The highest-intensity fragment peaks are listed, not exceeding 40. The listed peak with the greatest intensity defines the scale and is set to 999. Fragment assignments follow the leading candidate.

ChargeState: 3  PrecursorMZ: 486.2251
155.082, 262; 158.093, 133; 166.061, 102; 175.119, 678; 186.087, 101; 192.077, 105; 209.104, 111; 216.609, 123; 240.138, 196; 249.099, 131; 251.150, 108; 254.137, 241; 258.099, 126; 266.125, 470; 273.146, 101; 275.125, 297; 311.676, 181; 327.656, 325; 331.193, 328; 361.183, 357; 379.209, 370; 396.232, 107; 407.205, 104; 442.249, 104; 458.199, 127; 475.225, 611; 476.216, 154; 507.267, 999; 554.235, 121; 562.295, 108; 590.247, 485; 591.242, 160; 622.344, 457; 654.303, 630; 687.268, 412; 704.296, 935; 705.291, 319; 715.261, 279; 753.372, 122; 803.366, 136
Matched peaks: y1-NH3 at 158.093 | y1 at 175.119 | HI internal at 251.150 | b4^2 at 254.137 | b2 at 266.125 | b5^2 at 327.656 | y3 at 361.183 | b3 at 379.209 | y4-NH3 at 458.199 | y4 at 475.225 | b4 at 507.267 | y5 at 590.247 | b5 at 654.303 | y6-NH3 at 687.268 | y6 at 704.296 | b6 at 753.372 | y7 at 803.366
Matches:
1) [+57.0215]-AHIQM[+15.9949]VNDNGER - low
2) AH[+57.0215]IQM[+15.9949]VNDNGER - very low
Precursor neutral mass: 1455.653 Da

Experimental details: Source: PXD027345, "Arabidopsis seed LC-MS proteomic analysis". Sample origin: Arabidopsis thaliana. Experimental condition: strain: Columbia-0; material: germinating seeds; genotype: wild type; extract: total protein, chloroform/methanol precipitation, tryptic digest. The protease here was trypsin. The fragmentation method was HCD, and the measurements were made on Q Exactive HF.